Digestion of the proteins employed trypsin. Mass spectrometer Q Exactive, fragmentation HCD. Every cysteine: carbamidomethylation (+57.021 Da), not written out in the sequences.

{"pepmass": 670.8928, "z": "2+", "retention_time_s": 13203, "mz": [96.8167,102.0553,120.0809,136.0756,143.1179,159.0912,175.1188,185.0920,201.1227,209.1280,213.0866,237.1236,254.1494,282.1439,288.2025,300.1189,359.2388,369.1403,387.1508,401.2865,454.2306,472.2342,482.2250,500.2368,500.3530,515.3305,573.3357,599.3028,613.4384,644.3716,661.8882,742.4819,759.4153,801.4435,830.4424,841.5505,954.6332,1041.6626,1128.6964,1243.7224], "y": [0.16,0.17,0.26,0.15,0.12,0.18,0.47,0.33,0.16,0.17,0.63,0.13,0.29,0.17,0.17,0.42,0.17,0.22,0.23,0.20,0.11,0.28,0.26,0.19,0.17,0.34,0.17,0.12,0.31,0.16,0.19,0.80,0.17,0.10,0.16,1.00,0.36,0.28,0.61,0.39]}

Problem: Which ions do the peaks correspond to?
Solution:
y1 +R 175.12
y2 +L 288.20
y3 +L 401.29
y4 +V 500.35
y5 +L 613.44
y6 +E 742.48
y7 +V 841.55
y8 +L 954.63
y9 +S 1041.66
y10 +S 1128.70
y11 +D 1243.72
b2 +PD 213.09
b3 +S 300.12
b4 +S 387.15
b5 +L 500.24
b6 +V 599.30
b4-H2O 369.14
b5-H2O 482.23
a2 185.09
precursor-H2O^2 661.89
internal SL 201.12
imm E 102.06

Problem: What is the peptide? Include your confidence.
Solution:
#1 PDSSLVELVLLR | 99%

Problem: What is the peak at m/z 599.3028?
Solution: The identity of the m/z 599.3028 peak is b6: the first 6 residues (PDSSLV), charge 1+.

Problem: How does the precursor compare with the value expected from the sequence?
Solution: Theoretical m/z = 670.8928, thus error = -0.1 ppm.

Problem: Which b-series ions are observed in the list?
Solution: b2, b3, b4, b5 and b6.

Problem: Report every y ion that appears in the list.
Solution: y1, y2, y3, y4, y5, y6, y7, y8, y9, y10 and y11.